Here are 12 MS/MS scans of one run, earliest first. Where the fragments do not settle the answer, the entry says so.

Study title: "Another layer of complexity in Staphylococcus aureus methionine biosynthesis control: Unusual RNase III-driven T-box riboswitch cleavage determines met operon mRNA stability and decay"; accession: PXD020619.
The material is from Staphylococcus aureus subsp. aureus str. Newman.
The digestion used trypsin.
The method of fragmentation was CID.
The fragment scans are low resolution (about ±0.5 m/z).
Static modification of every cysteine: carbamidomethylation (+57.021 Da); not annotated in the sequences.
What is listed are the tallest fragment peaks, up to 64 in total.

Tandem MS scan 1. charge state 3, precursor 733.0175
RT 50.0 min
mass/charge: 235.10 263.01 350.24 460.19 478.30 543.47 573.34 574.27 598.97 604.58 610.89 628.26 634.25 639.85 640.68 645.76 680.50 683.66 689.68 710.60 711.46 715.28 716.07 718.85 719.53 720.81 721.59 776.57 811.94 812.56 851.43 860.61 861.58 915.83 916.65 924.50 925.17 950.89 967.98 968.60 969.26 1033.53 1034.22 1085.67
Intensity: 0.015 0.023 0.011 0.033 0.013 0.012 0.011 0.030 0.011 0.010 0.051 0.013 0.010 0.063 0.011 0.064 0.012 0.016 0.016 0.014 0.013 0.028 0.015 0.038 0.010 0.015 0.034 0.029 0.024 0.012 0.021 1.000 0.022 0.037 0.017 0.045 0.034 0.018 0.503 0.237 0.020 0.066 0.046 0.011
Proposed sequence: MMSQPADTEEGR(+10.01)IEQYK(+8.01)R(+10.01) (fairly confident)
Monoisotopic mass: 2196.0298 Da; Precursor mass error: +0.4 ppm; Share of listed intensity explained: 69%; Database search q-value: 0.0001; Species: Staphylococcus aureus; Observed mass: 2196.031 Da
Fragment matches:
860.61 y(14)^2
967.98 y(16)^2
1033.53 y(17)^2
645.76 y(16)^3
924.50 y(15)^2
718.85 y(11)^2
460.19 b(4)-H2O
574.27 y(14)^3
776.57 y(12)^2
811.94 y(13)^2
263.01 b(2)
851.43 y(14)-H2O^2

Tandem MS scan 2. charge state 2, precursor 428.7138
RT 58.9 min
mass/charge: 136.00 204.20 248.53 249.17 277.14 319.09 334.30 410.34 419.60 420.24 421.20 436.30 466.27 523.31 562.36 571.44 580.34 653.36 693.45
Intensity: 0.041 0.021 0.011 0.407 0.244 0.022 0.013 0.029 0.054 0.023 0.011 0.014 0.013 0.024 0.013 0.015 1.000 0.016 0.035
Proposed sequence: YLGGFN(+0.98)GK (confident)
Monoisotopic mass: 855.4127 Da; Precursor mass error: +0.4 ppm; Share of listed intensity explained: 88%; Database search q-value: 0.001; Species: Staphylococcus aureus; Observed mass: 855.413 Da
Fragment matches:
580.34 y(6)
249.17 a(2)
277.14 b(2)
693.45 y(7)
523.31 y(5)
319.09 y(3)
204.20 y(2)
653.36 b(6)

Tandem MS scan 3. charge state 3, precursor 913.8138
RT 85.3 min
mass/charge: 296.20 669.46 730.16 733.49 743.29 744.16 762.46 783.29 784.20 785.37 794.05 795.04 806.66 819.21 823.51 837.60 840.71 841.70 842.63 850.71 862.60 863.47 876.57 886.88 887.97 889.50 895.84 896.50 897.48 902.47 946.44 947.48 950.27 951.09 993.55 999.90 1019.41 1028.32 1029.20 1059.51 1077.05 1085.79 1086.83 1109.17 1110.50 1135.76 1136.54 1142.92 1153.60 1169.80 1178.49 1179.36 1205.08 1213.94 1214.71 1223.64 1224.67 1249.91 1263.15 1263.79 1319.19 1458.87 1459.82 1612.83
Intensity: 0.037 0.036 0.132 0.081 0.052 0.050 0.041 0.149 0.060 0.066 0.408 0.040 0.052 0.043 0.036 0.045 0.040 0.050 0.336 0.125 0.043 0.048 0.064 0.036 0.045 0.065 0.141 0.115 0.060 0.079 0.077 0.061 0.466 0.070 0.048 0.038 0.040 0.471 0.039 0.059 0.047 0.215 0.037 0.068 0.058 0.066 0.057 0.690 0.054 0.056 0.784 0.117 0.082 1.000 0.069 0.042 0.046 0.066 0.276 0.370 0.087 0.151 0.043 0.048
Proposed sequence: LTVAANN(+0.98)GVAQIKPTNSGLYTTVYDK (fairly confident)
Monoisotopic mass: 2738.4127 Da; Precursor mass error: +2.5 ppm; Share of listed intensity explained: 64%; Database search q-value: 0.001; Observed mass: 2738.420 Da
Fragment matches:
1213.94 y(23)^2
1178.49 y(22)^2
1142.92 y(21)^2
1028.32 y(19)^2
950.27 y(17)^2
794.05 y(14)^2
842.63 y(24)^3
1263.15 y(24)^2
1085.79 y(20)^2
1458.87 y(13)
730.16 y(13)^2
850.71 y(15)^2
1205.08 y(23)-NH3^2 or y(23)-H2O^2
889.50 y(7)
1059.51 y(9)
1153.60 b(12)
1459.82 y(13)+i
296.20 b(3)-H2O
823.51 b(9)-H2O

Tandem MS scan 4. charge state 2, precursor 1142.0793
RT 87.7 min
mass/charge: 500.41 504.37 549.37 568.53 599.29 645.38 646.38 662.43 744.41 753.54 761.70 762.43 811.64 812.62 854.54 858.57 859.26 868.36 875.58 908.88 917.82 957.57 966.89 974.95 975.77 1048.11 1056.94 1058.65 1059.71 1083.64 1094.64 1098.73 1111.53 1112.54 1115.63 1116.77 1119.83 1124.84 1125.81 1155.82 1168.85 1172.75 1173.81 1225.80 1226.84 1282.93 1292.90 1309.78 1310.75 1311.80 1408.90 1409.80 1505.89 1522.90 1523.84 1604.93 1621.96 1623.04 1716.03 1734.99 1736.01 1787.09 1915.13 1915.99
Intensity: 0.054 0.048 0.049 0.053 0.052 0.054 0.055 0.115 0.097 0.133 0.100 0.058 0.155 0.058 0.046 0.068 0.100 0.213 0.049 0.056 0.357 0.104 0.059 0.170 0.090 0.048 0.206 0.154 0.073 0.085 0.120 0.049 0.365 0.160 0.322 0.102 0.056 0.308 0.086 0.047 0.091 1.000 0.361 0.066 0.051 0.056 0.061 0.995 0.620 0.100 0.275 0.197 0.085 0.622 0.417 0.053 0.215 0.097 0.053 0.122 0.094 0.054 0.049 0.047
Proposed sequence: GNYDVLVNVHGGGFTGQAQAIR(+10.01) (confident)
Monoisotopic mass: 2282.1431 Da; Precursor mass error: +0.4 ppm; Share of listed intensity explained: 85%; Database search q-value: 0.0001; Species: Staphylococcus aureus; Observed mass: 2282.144 Da
Fragment matches:
1172.75 y(12)
1309.78 y(13)
1522.90 y(15)
1310.75 y(13)+i
1523.84 y(15)+i
1111.53 b(10)
1173.81 y(12)+i
917.82 y(18)^2
1115.63 y(11)
1408.90 y(14)
1621.96 y(16)
868.36 y(17)^2
1056.94 y(20)^2
1409.80 y(14)+i
1112.54 b(10)+i
811.64 y(16)^2
1058.65 y(10)
753.54 y(7)
1734.99 y(17)
1094.64 b(10)-NH3
662.43 b(6)
957.57 b(9)-NH3
1116.77 y(11)+i
859.26 y(17)-H2O^2
1623.04 y(16)+i
744.41 b(7)-NH3
1736.01 y(17)+i
1168.85 b(11)
1505.89 y(15)-NH3
1083.64 a(10)
1059.71 y(10)+i
1225.80 b(12)
1787.09 b(18)
645.38 b(6)-NH3
568.53 y(5)
1716.03 b(17)
1604.93 y(16)-NH3
1226.84 b(12)+i
875.58 b(8)
549.37 b(5)
1098.73 y(11)-NH3
1915.13 b(19)
1915.99 b(19)+i
1155.82 y(12)-NH3
854.54 y(8)

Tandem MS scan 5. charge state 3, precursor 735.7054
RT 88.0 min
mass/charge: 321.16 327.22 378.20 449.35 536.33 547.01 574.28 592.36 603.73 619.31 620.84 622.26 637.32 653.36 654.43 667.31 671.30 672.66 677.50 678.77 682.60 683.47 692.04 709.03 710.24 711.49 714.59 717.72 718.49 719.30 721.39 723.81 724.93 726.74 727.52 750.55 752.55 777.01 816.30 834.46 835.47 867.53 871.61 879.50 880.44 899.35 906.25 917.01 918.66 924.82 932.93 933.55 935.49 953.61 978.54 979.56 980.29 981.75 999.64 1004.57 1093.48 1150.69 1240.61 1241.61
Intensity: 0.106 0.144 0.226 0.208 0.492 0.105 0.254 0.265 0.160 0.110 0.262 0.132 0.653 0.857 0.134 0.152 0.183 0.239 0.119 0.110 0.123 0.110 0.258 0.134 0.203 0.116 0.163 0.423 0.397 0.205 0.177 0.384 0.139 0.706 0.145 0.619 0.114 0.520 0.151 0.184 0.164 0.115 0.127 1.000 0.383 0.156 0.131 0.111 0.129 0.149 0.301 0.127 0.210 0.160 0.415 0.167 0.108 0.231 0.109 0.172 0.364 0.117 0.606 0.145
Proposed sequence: TAGPSTPVEITGINDVPQAGDR(+10.01) (fairly confident)
Monoisotopic mass: 2204.0949 Da; Precursor mass error: -0.2 ppm; Share of listed intensity explained: 16%; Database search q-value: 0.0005; Species: Staphylococcus aureus; Observed mass: 2204.094 Da
Fragment matches:
653.36 y(6)
777.01 b(16)^2
935.49 b(10)-H2O
953.61 b(20)^2 or b(10)
924.82 b(19)^2
327.22 b(4)
654.43 y(6)+i
711.49 b(8)
867.53 y(8)
752.55 y(7)

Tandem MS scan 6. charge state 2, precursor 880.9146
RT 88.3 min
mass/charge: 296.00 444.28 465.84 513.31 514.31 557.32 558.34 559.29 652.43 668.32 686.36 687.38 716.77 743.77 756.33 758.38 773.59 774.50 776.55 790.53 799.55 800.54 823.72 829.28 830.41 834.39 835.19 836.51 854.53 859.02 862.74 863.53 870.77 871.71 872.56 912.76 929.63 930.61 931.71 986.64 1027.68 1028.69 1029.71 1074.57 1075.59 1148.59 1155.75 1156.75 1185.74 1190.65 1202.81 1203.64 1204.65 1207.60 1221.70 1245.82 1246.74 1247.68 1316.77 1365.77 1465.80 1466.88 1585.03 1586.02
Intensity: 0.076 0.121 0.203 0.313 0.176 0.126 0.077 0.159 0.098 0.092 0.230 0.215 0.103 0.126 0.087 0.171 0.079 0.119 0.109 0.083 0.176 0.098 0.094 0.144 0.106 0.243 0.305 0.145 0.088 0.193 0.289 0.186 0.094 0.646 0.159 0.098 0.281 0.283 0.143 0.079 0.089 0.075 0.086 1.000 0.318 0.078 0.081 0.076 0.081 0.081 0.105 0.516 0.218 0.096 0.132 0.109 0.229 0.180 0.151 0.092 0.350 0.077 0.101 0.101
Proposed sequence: FFNMM(+15.99)NTTGVSVFNK(+8.01) (tentative)
Observed mass: 1759.815 Da
Fragment matches:
1074.57 y(10)
871.71 precursor-H2O^2
1075.59 y(10)+i
758.38 y(7)
1221.70 y(11)

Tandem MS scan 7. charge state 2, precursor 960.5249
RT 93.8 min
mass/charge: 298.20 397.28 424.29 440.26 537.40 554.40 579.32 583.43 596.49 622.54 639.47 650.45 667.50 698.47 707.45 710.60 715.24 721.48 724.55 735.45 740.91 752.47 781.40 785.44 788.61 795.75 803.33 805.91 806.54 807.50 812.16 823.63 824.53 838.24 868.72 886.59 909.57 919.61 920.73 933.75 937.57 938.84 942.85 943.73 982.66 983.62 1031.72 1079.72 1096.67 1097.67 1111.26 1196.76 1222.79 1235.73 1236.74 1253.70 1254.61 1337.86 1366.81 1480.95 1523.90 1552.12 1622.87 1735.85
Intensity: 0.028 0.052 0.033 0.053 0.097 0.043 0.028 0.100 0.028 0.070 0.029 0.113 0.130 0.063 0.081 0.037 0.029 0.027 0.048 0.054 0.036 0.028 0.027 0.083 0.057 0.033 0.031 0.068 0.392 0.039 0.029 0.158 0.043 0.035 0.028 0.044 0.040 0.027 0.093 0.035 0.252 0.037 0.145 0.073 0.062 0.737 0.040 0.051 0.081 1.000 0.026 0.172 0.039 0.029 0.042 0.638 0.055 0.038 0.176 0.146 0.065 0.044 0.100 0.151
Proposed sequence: AIIAANLGVNPTSDGEVIR(+10.01) (confident)
Monoisotopic mass: 1919.0352 Da; Precursor mass error: +0.0 ppm; Share of listed intensity explained: 82%; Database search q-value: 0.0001; Species: Staphylococcus aureus; Observed mass: 1919.035 Da
Fragment matches:
1097.67 y(10)
983.62 y(9)
1253.70 y(12)
806.54 b(9)-NH3
937.57 b(10)
1366.81 y(13)
1196.76 y(11)
823.63 b(9)
1735.85 y(17) or b(18)
1480.95 y(14)
667.50 b(7)
650.45 b(7)-NH3
583.43 y(5)
1622.87 y(16) or b(17)
537.40 b(6)-NH3
920.73 b(10)-NH3
785.44 y(7)
707.45 b(8)-NH3
1523.90 b(16)
698.47 y(6)
1254.61 y(12)+i
440.26 b(5)
397.28 y(3)
1079.72 y(10)-H2O
724.55 b(8)
886.59 y(8)
554.40 b(6)
824.53 b(9)+i
1236.74 y(12)-NH3
909.57 a(10)
807.50 b(9)-NH3+i
1222.79 b(13)
1337.86 b(14)
740.91 y(14)^2
1235.73 y(12)-H2O
812.16 y(16)^2
639.47 a(7)
919.61 b(10)-H2O

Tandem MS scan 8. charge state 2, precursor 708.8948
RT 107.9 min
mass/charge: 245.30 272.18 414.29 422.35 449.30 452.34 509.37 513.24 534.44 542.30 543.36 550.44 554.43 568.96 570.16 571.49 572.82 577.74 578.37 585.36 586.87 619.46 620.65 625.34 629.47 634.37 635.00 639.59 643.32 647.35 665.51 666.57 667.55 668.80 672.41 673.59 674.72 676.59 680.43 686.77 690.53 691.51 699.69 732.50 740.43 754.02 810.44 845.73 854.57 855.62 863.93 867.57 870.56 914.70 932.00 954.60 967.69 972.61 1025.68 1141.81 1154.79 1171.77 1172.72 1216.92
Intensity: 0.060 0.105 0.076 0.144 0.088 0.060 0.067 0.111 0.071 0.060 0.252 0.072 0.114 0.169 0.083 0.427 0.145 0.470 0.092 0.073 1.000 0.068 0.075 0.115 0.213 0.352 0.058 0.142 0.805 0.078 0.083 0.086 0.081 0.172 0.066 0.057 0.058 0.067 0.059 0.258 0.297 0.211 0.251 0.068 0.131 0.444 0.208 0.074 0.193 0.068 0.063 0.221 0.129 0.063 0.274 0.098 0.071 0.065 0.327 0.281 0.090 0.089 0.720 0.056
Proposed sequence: SISTNK(+8.01)DLSAFIL (confident)
Monoisotopic mass: 1415.7751 Da; Precursor mass error: -0.1 ppm; Share of listed intensity explained: 34%; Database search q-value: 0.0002; Species: Staphylococcus aureus; Observed mass: 1415.775 Da
Fragment matches:
586.87 b(11)^2
643.32 b(12)^2
1172.72 b(11)
1025.68 b(10)
867.57 b(8)
639.59 b(6)
954.60 b(9)
1154.79 b(11)-H2O
665.51 y(12)^2
550.44 y(5)
914.70 y(8)
245.30 y(2)
1216.92 y(11)

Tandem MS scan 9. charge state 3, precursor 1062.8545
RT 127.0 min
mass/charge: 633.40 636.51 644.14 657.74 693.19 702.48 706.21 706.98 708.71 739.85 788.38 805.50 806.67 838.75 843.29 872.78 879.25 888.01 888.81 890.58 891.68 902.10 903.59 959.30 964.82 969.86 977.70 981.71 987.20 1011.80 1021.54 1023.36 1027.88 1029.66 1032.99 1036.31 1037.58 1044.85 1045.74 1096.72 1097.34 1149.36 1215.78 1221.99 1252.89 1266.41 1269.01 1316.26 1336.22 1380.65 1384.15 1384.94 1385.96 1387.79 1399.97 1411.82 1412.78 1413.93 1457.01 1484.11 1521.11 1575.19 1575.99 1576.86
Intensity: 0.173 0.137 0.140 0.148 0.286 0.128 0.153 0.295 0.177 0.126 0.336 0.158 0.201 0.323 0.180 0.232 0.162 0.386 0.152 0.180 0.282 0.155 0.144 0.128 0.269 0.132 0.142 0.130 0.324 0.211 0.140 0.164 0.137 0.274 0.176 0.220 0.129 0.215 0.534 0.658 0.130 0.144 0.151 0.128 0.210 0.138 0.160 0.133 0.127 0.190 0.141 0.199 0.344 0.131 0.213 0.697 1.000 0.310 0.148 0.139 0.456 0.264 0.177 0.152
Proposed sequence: KLEAAVDDETAAVAVQYPN(+0.98)FYGSIEDLEK (doubtful); KLEAAVDDETAAVAVQYPNFYGSIEDLEK at M+1 (doubtful)
Deamidation and a 13C precursor both add about 1 Da.
Observed mass: 3185.542 Da
Fragment matches (best match):
1412.78 y(12)
1521.11 b(28)^2
888.01 b(17)^2
788.38 y(13)^2
987.20 y(17)^2
1413.93 y(12)+i
706.98 y(12)^2
693.19 b(14)^2
1399.97 b(26)^2 or y(26)-H2O^2
806.67 b(16)^2
890.58 y(8)
633.40 y(5)
902.10 y(15)^2
1149.36 b(21)^2

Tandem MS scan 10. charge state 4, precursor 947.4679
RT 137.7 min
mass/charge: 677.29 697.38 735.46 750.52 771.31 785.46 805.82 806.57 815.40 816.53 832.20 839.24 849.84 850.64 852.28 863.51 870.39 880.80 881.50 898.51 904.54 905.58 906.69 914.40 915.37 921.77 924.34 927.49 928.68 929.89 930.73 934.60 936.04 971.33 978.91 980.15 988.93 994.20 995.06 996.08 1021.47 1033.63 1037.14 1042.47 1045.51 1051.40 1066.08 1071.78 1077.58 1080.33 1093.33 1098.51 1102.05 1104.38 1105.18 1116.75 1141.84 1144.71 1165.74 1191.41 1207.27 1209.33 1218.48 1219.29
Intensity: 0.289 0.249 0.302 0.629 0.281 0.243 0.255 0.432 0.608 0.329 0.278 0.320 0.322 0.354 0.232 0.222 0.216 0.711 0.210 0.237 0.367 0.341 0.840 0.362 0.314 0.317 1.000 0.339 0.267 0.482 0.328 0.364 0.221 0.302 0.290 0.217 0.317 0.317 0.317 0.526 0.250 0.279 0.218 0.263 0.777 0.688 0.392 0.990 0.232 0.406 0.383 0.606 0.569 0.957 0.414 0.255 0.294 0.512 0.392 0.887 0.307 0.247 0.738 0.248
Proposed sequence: DTGTGDTLCGEK(+8.01)NDIILESMEFPEPVIHLSVEPK(+8.01) (leaning)
Observed mass: 3785.842 Da
Fragment matches:
906.69 b(17)^2
1045.51 y(18)^2
1102.05 y(19)^2
1144.71 b(21)^2
1080.33 b(20)^2
971.33 b(18)^2
697.38 y(18)^3

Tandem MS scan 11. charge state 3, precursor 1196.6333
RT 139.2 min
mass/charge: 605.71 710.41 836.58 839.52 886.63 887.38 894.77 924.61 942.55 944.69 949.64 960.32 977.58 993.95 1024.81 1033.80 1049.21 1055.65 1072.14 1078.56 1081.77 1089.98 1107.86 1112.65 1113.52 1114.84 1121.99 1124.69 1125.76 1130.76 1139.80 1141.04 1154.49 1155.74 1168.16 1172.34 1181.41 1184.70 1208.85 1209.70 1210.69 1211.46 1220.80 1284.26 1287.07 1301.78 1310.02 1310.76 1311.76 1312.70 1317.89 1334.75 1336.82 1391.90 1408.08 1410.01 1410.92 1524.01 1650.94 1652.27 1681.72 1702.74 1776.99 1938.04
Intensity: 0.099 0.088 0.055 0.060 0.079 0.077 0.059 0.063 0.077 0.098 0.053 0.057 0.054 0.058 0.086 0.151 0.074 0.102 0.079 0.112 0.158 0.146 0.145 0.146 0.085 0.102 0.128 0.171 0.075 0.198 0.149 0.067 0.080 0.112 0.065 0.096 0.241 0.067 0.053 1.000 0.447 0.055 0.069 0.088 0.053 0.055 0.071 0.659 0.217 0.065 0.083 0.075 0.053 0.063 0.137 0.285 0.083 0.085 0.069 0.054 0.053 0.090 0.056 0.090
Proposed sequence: FNGQLVDLTK(+8.01)PLETDGSIEIVTPGSEEALEVLR(+10.01) (fairly confident)
Monoisotopic mass: 3586.8737 Da; Precursor mass error: +1.2 ppm; Share of listed intensity explained: 61%; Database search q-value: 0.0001; Species: Staphylococcus aureus; Observed mass: 3586.878 Da
Fragment matches:
1209.70 y(11)
1310.76 y(12)
1210.69 y(11)+i
1410.01 y(13)
1181.41 b(22)-H2O^2
1311.76 y(12)+i
1130.76 b(21)-H2O^2
1124.69 b(10)
1033.80 b(19)^2
1139.80 b(21)^2
1112.65 y(10)
1408.08 y(26)^2
1055.65 y(9)
605.71 y(11)^2
1702.74 b(32)^2
710.41 y(6)
1024.81 b(19)-H2O^2
1113.52 y(10)+i
1317.89 b(12)-NH3
1410.92 y(13)+i
1125.76 b(10)+i
1334.75 b(12)
1391.90 y(13)-H2O
839.52 y(7)
1301.78 b(25)-H2O^2

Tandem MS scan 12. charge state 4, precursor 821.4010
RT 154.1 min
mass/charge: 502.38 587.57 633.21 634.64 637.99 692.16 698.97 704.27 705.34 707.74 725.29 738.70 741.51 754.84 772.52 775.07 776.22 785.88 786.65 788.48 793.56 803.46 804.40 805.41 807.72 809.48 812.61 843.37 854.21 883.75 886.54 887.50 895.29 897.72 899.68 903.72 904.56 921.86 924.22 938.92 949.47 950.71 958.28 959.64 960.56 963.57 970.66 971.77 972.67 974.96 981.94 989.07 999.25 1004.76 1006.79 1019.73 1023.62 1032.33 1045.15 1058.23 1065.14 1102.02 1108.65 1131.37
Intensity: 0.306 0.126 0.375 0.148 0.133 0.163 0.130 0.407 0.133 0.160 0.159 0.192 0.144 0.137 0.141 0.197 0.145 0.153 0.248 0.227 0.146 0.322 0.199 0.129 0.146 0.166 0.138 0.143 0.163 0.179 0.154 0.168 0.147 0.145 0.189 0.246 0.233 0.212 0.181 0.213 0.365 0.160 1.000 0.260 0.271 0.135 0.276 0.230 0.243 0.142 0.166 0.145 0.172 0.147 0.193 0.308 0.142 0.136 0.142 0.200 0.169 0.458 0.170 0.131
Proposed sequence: VFQIVDEDGSDSAIVDNALEFLSLAMEPEK at M+1 (leaning)
Observed mass: 3281.575 Da (M+1 peak)
Fragment matches:
704.27 y(6)
633.21 y(5)
502.38 y(4)
903.72 y(16)^2
788.48 b(15)^2
854.21 y(15)^2
705.34 y(6)+i